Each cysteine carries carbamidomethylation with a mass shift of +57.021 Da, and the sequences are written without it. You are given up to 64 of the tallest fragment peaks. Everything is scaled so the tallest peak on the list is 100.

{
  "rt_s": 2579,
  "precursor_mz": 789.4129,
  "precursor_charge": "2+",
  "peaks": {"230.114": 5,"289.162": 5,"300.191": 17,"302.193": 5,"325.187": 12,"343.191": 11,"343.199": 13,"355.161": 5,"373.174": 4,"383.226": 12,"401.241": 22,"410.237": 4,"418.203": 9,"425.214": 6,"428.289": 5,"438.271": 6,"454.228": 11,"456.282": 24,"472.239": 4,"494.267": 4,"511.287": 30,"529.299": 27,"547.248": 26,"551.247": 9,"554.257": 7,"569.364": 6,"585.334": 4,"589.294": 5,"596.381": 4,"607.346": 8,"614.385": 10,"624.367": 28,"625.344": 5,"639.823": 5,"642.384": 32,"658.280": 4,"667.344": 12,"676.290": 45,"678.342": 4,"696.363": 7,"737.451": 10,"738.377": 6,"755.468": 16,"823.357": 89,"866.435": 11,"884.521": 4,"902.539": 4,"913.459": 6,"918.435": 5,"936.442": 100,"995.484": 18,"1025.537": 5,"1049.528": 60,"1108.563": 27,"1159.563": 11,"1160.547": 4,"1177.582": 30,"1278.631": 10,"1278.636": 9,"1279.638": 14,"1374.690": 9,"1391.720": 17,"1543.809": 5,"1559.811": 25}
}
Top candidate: SVLTQIIFEEENR
P(correct): 99%
Other candidates: -
PTMs: none; Formula: C69H112N18O24; Theoretical neutral mass: 1576.8097 Da; Cleavages seen: 10 of 12; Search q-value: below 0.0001; Protein's organism: Caulobacter vibrioides; Observed mass: 1576.811 Da
Marked peaks: 289.16 y2+, 418.20 y3+, 547.25 y4+, 676.29 y5+, 823.36 y6+, 936.44 y7+, 1049.53 y8+, 1177.58 y9+, 589.29 y9++, 1278.63 y10+, 639.82 y10++, 1391.72 y11+, 696.36 y11++, 300.19 b3+, 401.24 b4+, 529.30 b5+, 642.38 b6+, 755.47 b7+, 902.54 b8+, 658.28 y5-H2O+, 918.44 y7-H2O+, 1159.56 y9-H2O+, 1160.55 y9-NH3+, 1374.69 y11-NH3+, 383.23 b4-H2O+, 511.29 b5-H2O+, 624.37 b6-H2O+, 737.45 b7-H2O+, 884.52 b8-H2O+, 614.39 a6+, 230.11 int. TQ, 325.19 int. LTQ-H2O, 343.20 int. LTQ, 456.28 int. LTQI, 1279.64 y10+ M+1
Likely also present: ADVSVLEQALESYR, 2+, precursor 790.41. Ions: 373.17 b4+, 425.21 y3+, 472.24 b5+, 554.26 y4+, 667.34 y5+, 738.38 y6+, 866.44 y7+, 913.46 b9+, 995.48 y8+, 1108.56 y9+

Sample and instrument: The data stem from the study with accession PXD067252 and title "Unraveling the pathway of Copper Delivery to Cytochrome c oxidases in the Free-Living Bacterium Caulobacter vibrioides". This one is from Caulobacter vibrioides NA1000. The digest was prepared with trypsin. The experiment used timsTOF Pro as its mass spectrometer.